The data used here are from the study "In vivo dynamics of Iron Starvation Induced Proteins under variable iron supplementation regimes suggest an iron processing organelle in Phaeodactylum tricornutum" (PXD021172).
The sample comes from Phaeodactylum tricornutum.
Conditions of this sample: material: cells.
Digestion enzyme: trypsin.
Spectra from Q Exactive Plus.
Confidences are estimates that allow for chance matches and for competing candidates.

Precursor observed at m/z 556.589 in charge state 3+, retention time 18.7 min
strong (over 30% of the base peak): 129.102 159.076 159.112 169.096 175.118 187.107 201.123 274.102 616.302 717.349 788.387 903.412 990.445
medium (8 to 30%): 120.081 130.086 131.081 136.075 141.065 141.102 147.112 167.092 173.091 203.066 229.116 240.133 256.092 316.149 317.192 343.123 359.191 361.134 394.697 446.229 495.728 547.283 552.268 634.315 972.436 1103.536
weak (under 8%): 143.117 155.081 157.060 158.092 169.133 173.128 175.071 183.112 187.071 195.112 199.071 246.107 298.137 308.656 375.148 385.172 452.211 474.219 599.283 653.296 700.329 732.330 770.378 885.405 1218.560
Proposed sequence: VSASDISD(cam)AMSTEAAR
Probability: 0.15
Not ruled out: VSASD(cam)ISDAMSTEAAR (prob. 0.15); VSASDISDAM(cam)STEAAR (prob. 0.05); other (prob. 0.65)
Matched peaks, assuming the first:
| m/z | ion |
|---|---|
| 158.09 | y1-NH3 |
| 159.11 | a2 |
| 169.10 | b2-H2O |
| 175.12 | y1 |
| 187.11 | b2 |
| 240.13 | b3-H2O |
| 246.11 | internal SAS |
| 256.09 | internal ASD-H2O |
| 274.10 | internal ASD |
| 298.14 | internal SDI-H2O |
| 308.66 | y6-H2O++ |
| 316.15 | internal SDI |
| 317.19 | y3 |
| 361.13 | internal SASD |
| 446.23 | y4 |
| 547.28 | y5 |
| 616.30 | y6-H2O |
| 634.32 | y6 |
| 653.30 | y12-H2O++ |
| 732.33 | y14-H2O++ |
| 903.41 | b9 |